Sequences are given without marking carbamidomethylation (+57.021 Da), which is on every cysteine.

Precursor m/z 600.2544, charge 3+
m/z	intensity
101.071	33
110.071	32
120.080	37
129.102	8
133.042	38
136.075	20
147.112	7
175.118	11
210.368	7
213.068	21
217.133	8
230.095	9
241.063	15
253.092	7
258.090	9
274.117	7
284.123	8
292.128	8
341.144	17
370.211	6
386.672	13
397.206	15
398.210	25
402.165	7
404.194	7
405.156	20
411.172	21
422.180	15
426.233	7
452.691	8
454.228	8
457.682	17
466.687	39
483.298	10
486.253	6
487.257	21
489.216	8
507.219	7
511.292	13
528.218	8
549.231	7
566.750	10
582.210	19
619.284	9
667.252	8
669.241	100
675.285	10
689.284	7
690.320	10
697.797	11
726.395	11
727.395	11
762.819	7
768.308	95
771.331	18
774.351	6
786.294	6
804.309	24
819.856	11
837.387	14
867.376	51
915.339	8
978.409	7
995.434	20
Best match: CPFFDHQVVSCSCR
Match probability: 99%
PTMs: only the fixed ones
Error: +1.6 ppm
Explained intensity: 65%
Bond coverage: 11 of 13
Source protein: Macrophage scavenger receptor types I and II-like (LOC116295359, A0A6P8HUD5)
Residues: 116-129
Neutral mass: 1797.741 Da
Order not fixed by the main ion series: F4-D5, S12-C13
Identified fragments: 669.241 is y5; 768.308 is y6; 867.376 is y7; 466.687 is b7++; 133.042 is a1; 120.080 is immonium F; 101.071 is immonium Q; 110.071 is immonium H; 804.309 is b6; 405.156 is b3; 995.434 is y8; 582.210 is y4; 771.331 is y12++; 457.682 is b7-H2O++; 422.180 is y3; 175.118 is y1; 819.856 is y13++; 697.797 is y11++; 566.750 is y9++; 258.090 is b2; 230.095 is a2; 915.339 is b7-NH3; 528.218 is int(FDHQ); 667.252 is b5; 489.216 is y8-H2O++; 253.092 is int(DH); 689.284 is b11++; 978.409 is y8-NH3; 507.219 is b8-H2O++; 762.819 is y12-NH3++; 786.294 is b6-H2O

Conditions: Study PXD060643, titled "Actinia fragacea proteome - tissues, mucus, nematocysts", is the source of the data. Organism of origin: Actinia fragacea. Conditions of this sample: extract: SDT buffer protein extract, trypsin digest. Digestion was done with trypsin. Instrument: Q Exactive HF.